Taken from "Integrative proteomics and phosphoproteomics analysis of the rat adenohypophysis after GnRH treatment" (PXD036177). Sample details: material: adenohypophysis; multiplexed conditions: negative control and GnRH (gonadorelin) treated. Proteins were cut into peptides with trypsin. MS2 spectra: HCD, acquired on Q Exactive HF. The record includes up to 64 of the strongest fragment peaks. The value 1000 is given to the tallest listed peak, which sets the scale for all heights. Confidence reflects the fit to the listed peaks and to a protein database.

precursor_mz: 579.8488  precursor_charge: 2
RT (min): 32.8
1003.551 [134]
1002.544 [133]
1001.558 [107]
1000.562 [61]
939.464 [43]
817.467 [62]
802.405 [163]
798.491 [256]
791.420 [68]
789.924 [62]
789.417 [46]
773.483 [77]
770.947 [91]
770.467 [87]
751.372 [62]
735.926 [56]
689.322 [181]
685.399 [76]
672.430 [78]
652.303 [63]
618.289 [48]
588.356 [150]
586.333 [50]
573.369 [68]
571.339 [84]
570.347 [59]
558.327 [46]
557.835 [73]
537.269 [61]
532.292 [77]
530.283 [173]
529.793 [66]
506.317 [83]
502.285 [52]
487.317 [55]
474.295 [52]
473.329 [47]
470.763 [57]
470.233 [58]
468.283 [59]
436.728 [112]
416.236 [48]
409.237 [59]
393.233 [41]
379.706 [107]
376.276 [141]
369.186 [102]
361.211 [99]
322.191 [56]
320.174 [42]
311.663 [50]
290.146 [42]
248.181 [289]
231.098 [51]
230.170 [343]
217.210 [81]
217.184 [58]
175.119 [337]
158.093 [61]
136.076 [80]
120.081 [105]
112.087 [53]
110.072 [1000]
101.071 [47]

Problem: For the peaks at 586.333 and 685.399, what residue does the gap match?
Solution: The residue mass of valine (V) is 99.068, which matches the gap of 99.066.

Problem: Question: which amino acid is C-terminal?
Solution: Arginine [R].

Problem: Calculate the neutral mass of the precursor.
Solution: Evaluating 2 × (m/z − 1.00728) gives 1157.683 Da.

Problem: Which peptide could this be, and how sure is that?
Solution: [TMT6plex]-MIVVTPNR
Probability correct: 0.99

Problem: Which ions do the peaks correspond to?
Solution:
112.09,immonium R-NH3
158.09,y1-NH3
175.12,y1
230.17,whole tag
361.21,b1
369.19,y3-NH3
470.23,y4-NH3
474.30,b2
571.34,precursor-NH3++
573.37,b3
586.33,y5
672.43,b4
685.40,y6
773.48,b5
798.49,y7

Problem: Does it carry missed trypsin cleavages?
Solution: Missed cleavages: none.